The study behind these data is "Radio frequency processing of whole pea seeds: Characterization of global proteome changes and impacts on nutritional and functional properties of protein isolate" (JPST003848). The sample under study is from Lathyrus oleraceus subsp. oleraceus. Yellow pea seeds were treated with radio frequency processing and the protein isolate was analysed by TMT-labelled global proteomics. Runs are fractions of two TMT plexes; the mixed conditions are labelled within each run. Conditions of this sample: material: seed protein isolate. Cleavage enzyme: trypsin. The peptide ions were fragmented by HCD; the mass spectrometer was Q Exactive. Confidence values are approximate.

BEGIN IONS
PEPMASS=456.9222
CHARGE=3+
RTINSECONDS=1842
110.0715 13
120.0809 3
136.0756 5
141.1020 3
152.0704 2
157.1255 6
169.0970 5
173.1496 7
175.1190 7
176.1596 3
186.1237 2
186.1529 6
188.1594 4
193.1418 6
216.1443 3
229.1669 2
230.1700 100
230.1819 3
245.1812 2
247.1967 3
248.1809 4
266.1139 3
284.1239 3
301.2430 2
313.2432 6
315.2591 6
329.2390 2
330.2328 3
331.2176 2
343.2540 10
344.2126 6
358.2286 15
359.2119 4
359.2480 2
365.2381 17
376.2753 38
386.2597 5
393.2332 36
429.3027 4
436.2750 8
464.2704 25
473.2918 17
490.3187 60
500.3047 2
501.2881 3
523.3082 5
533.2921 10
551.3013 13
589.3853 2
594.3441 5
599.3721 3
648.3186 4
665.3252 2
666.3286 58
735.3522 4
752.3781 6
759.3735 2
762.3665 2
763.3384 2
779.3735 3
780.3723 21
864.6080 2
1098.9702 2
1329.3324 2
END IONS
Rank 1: [TMT6plex]-YASDNVNK[TMT6plex] - 99%
PTMs: a TMT 6/10/11-plex tag on the N-terminus and a TMT 6/10/11-plex tag on K8; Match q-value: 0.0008; Residues whose order the peaks leave open: none
What each peak is:
m/z 376.28: y1
m/z 490.32: y2
m/z 589.39: y3
m/z 393.23: b1
m/z 464.27: b2
m/z 551.30: b3
m/z 666.33: b4
m/z 780.37: b5
m/z 359.25: y1-NH3
m/z 473.29: y2-NH3
m/z 533.29: b3-H2O
m/z 648.32: b4-H2O
m/z 762.37: b5-H2O
m/z 763.34: b5-NH3
m/z 365.24: a1
m/z 436.28: a2
m/z 523.31: a3
m/z 752.38: a5
m/z 136.08: immonium Y
m/z 230.17: whole tag